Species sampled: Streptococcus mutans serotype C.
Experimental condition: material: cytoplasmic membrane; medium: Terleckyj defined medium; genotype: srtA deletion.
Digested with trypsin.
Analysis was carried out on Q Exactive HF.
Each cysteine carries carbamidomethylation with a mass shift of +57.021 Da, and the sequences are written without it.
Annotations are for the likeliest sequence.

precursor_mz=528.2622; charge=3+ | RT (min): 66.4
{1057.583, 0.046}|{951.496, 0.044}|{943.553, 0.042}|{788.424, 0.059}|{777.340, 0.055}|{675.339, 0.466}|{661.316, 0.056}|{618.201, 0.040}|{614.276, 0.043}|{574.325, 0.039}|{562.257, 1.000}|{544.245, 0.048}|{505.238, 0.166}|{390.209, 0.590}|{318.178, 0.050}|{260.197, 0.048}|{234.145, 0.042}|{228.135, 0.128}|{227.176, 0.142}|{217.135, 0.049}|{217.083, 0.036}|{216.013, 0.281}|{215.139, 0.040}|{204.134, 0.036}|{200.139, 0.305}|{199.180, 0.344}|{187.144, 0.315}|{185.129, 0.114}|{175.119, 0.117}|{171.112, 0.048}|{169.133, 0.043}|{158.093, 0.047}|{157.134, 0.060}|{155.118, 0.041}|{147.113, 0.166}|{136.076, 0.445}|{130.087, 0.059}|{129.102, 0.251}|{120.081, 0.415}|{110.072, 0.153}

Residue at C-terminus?
Arginine (R).

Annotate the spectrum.
ion	m/z
imm. Y	136.076
y1-NH3	158.093
internal-IG	171.112
y1	175.119
internal-IT-CO	187.144
internal-LI-CO	199.180
a2	200.139
internal-IT	215.139
internal-TD	217.083
internal-LI	227.176
b2	228.135
y4	390.209
y5	505.238
y6-H2O	544.245
y6	562.257
b6-H2O	614.276
y7	675.339
b7-H2O	777.340
y8	788.424
y9	951.496

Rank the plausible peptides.
NITDTSYLIGDGTGR
ID confidence: confident